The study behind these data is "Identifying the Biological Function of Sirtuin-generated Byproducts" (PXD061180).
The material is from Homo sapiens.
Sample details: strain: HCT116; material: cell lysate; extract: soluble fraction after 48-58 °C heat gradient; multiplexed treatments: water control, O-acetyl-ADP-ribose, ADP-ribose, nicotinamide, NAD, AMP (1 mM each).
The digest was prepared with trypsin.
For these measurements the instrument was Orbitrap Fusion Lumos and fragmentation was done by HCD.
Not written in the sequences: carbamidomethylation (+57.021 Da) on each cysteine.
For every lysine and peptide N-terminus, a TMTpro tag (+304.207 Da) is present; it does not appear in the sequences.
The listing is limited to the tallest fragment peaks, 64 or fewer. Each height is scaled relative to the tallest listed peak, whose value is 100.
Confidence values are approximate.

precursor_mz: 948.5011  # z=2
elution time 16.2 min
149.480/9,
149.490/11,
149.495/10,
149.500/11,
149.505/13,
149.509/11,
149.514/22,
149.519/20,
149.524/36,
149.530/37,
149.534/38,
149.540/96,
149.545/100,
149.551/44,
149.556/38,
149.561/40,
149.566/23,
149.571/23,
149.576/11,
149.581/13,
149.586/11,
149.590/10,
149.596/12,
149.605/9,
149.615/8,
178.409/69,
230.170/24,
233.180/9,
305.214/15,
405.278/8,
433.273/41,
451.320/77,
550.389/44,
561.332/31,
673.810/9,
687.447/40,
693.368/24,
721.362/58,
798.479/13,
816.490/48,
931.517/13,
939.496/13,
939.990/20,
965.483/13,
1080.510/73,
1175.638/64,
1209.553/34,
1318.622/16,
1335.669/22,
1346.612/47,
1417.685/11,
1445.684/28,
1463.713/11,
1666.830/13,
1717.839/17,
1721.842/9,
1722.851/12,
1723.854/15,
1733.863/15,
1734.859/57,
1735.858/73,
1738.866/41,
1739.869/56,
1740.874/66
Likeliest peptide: QQCPFDEHVK
Est. probability: 99%
Mods: only the fixed ones; Chemical formula: C71[13C]14H132N18[15N]4O24S; Mass error: +1.0 ppm; Organism: Bos taurus; Measured neutral mass: 1894.988 Da; Peptide ends: one end was not made by the enzyme
Ion assignments:
- y1, 451.32
- y2, 550.39
- y3, 687.45
- y4, 816.49
- y5, 931.52
- y7, 1175.64
- y8, 1335.67
- b1, 433.27
- b2, 561.33
- b3, 721.36
- b5, 965.48
- b6, 1080.51
- b7, 1209.55
- b8, 1346.61
- b8^2, 673.81
- b9, 1445.68
- y4-18, 798.48
- a1, 405.28
- a3, 693.37
- a8, 1318.62
- a9, 1417.69
- prec-18^2, 939.50
- prec-17^2, 939.99
- tag ion, 305.21